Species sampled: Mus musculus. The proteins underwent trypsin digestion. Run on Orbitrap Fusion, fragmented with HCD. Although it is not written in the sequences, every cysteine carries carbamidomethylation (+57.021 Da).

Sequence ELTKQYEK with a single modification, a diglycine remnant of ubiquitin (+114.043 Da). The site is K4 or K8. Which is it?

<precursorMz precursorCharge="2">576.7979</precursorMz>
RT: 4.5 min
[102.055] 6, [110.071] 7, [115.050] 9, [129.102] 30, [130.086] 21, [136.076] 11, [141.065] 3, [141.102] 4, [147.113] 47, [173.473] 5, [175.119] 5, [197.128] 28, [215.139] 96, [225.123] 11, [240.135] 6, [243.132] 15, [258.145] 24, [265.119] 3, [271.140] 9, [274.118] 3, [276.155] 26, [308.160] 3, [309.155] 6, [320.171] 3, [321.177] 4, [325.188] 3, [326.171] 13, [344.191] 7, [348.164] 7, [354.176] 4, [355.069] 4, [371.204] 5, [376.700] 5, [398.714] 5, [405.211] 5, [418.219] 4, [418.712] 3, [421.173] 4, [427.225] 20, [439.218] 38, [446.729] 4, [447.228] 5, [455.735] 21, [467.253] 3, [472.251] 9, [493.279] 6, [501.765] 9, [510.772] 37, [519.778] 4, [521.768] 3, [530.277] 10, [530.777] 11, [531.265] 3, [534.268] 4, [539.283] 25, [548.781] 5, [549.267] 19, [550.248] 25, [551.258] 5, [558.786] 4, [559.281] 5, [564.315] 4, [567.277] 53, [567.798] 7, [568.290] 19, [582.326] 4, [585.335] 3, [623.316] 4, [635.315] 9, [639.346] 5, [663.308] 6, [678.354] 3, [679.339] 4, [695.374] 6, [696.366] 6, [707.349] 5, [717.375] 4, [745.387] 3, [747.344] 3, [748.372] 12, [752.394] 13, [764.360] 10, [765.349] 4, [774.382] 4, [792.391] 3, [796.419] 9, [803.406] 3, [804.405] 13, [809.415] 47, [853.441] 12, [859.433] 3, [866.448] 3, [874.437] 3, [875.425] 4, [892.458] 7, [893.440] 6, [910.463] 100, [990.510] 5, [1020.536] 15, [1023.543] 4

Localization to K4 is in line with y1 at 147.113, y3 at 439.218 and y4 at 567.277; localization to K8 is not. The modification lies on K4, hence ELTK[GG]QYEK.

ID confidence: very strong
Annotation: 102.055 is a1, 129.102 is y1-H2O, 130.086 is y1-NH3, 136.076 is Y immonium, 147.113 is y1, 215.139 is a2, 225.123 is b2-H2O, 243.132 is b2, 258.145 is y2-H2O, 276.155 is y2, 326.171 is b3-H2O, 344.191 is internal TK[GG], 371.204 is internal K[GG]Q, 405.211 is y5^2, 421.173 is internal QYE, 439.218 is y3, 446.729 is y6-H2O^2, 455.735 is y6^2, 472.251 is internal TK[GG]Q, 534.268 is internal K[GG]QY, 549.267 is y4-H2O, 550.248 is y4-NH3, 567.277 is y4, 567.798 is precursor-H2O^2, 568.290 is precursor-NH3^2, 585.335 is internal LTK[GG]Q, 635.315 is internal TK[GG]QY, 663.308 is internal K[GG]QYE, 696.366 is b5-H2O, 792.391 is y5-NH3, 809.415 is y5, 859.433 is b6-H2O, 892.458 is y6-H2O, 893.440 is y6-NH3, 910.463 is y6, 1023.543 is y7